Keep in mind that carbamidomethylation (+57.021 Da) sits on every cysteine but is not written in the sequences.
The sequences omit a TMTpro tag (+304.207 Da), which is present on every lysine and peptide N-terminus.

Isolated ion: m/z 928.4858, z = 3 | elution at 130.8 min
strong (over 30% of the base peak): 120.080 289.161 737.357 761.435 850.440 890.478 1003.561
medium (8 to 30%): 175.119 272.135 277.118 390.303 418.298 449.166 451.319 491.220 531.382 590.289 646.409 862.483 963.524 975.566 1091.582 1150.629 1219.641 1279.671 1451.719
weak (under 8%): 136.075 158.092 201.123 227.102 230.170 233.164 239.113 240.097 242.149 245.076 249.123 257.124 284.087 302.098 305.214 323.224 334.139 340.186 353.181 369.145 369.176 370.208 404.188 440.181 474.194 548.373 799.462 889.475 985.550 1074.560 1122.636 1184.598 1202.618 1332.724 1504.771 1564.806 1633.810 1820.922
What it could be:
- ILDDEIFEGDIQQLLFVSDNR - high, 99%
Formula: C118[13C]7H196N28[15N]2O41; Theoretical neutral mass: 2782.4350 Da; Intensity explained: 89%; Cleavages seen: 19 of 20; Protein: Collagen alpha-1(V) chain (Col5a1, O88207); Position in protein: 211-231; Organism: Mus musculus
Assigned peaks:
| m/z | ion |
|---|---|
| 890.478 | b5 |
| 1003.561 | b6 |
| 289.161 | y2 |
| 761.435 | b4 |
| 120.080 | immonium F |
| 737.357 | y6 |
| 850.440 | y7 |
| 491.220 | y4 |
| 418.298 | b1 |
| 1451.719 | b10 |
| 1150.629 | b7 |
| 963.524 | y8 |
| 646.409 | b3 |
| 1219.641 | y10 |
| 590.289 | y5 |
| 277.118 | int FE |
| 1091.582 | y9 |
| 862.483 | a5 |
| 531.382 | b2 |
| 272.135 | y2-NH3 |
| 449.166 | int FEGD |
| 1279.671 | b8 |
| 975.566 | a6 |
| 175.119 | y1 |
| 390.303 | a1 |
| 1504.771 | y13 |
| 305.214 | cleaved tag |
| 257.124 | int QQ |
| 249.123 | int FE-CO |
| 1332.724 | y11 |
| 1202.618 | y10-NH3 |
| 242.149 | int IQ |
| 302.098 | int EGD |
| 284.087 | int EGD-H2O |
| 370.208 | int IQQ |
| 404.188 | y3 |
| 474.194 | y4-NH3 |
| 1564.806 | b11 |
| 985.550 | b6-H2O |
| 1074.560 | y9-NH3 |
| 334.139 | int FEG |
| 1122.636 | a7 |
| 1633.810 | y14 |
| 245.076 | int DE |
| 158.092 | y1-NH3 |
| 1820.922 | b13 |

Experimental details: Taxon: Mus musculus. Sample conditions: material: chondrocytes; extract: total protein (unenriched); fraction: 01. Enzymatic digestion was performed using trypsin. Instrument: Orbitrap Fusion Lumos.